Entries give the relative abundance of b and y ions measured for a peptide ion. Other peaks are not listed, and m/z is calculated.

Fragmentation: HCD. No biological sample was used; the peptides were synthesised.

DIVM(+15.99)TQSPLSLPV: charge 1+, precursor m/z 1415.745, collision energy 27
215.139 <20> = y2
328.187 <18> = b3
475.222 <47> = b4
576.270 <35> = b5
625.392 <56> = y6
704.328 <31> = b6
791.360 <100> = b7
888.413 <7> = b8
1001.497 <18> = b9
1088.529 <11> = b10
1201.613 <8> = b11

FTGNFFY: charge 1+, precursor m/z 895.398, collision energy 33
182.081 <4> = y1
249.123 <64> = b2
306.145 <7> = b3
329.150 <30> = y2
420.188 <100> = b4
476.218 <4> = y3
567.256 <74> = b5
714.325 <12> = b6

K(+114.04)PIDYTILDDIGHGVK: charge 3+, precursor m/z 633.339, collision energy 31
147.113 <9> = y1
246.181 <2> = y2
303.203 <10> = y3
305.687 <7> = y6^2
340.198 <4> = b2
363.201 <6> = y7^2
416.714 <9> = b6^2
420.714 <10> = y8^2
440.262 <9> = y4
453.282 <9> = b3
473.256 <3> = b7^2
477.256 <29> = y9^2
497.283 <32> = y5
529.798 <1> = b8^2
533.798 <5> = y10^2
568.309 <10> = b4
584.322 <3> = y11^2
587.311 <2> = b9^2
610.367 <24> = y6
644.825 <1> = b10^2
665.854 <1> = y12^2
701.367 <1> = b11^2
723.367 <2> = y13^2
725.394 <28> = y7
731.372 <23> = b5
779.909 <3> = y14^2
798.407 <3> = b13^2
826.918 <5> = b14^2
828.436 <13> = y15^2
832.420 <76> = b6
840.421 <100> = y8
876.452 <3> = b15^2
945.504 <47> = b7
953.505 <71> = y9
1058.588 <3> = b8
1066.589 <12> = y10
1167.637 <2> = y11
1173.615 <1> = b9
1288.642 <4> = b10

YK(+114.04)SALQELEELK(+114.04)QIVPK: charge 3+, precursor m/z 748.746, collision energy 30
136.074 <6> = imm. Y
147.113 <8> = y1
244.166 <100> = y2
339.184 <2> = b5^2
343.234 <18> = y3
403.214 <5> = b6^2
406.208 <11> = b2
413.761 <2> = y6^2
456.318 <4> = y4
467.735 <8> = b7^2
470.303 <4> = y7^2
493.241 <4> = b3
524.277 <3> = b8^2
534.824 <2> = y8^2
564.278 <5> = b4
584.377 <13> = y5
588.798 <3> = b9^2
599.346 <1> = y9^2
653.320 <2> = b10^2
655.888 <1> = y10^2
677.362 <14> = b5
784.438 <1> = y12^2
805.420 <11> = b6
826.515 <18> = y6
830.931 <4> = b12^2
840.980 <1> = y13^2
894.960 <7> = b13^2
920.015 <6> = y15^2
934.463 <20> = b7
939.599 <9> = y7
951.502 <6> = b14^2
1001.036 <6> = b15^2
1041.084 <1> = y16^2
1047.547 <7> = b8
1068.641 <12> = y8
1176.589 <5> = b9
1197.684 <11> = y9
1305.632 <5> = b10
1310.768 <3> = y10
1418.716 <4> = b11
1439.810 <2> = y11

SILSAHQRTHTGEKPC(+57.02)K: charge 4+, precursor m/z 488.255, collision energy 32
147.113 <7> = y1
201.123 <22> = b2
404.196 <7> = y3
410.205 <2> = y7^2
493.581 <10> = y12^3
517.260 <11> = y13^3
532.291 <2> = y4
546.271 <38> = y14^3
583.965 <100> = y15^3
607.309 <3> = y10^2
621.660 <2> = y16^3
661.334 <6> = y5
671.338 <8> = y11^2
718.355 <5> = y6
739.868 <8> = y12^2
775.386 <9> = y13^2
818.902 <8> = y14^2
819.403 <8> = y7

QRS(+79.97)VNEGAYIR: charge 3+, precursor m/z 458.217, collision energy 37
175.119 <81> = y1
226.137 <7> = y3^2
285.167 <12> = b2
288.203 <54> = y2
451.266 <100> = y3
522.303 <52> = y4
579.325 <92> = y5
708.367 <23> = y6
822.410 <4> = y7

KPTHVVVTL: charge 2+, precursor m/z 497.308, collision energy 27
132.102 <21> = y1
226.155 <4> = b2
233.150 <100> = y2
282.169 <9> = b5^2
327.203 <1> = b3
331.703 <43> = b6^2
381.237 <48> = b7^2
431.286 <1> = y4
431.761 <51> = b8^2
464.262 <10> = b4
563.330 <26> = b5
662.398 <58> = b6
761.467 <86> = b7
862.515 <20> = b8
865.514 <7> = y8

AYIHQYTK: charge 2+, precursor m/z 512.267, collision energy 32
147.113 <18> = y1
235.108 <55> = b2
248.160 <14> = y2
338.674 <38> = y5^2
395.216 <37> = y6^2
411.224 <11> = y3
476.748 <22> = y7^2
485.251 <12> = b4
539.282 <28> = y4
613.309 <14> = b5
676.341 <100> = y5
776.373 <13> = b6
789.425 <66> = y6
952.489 <7> = y7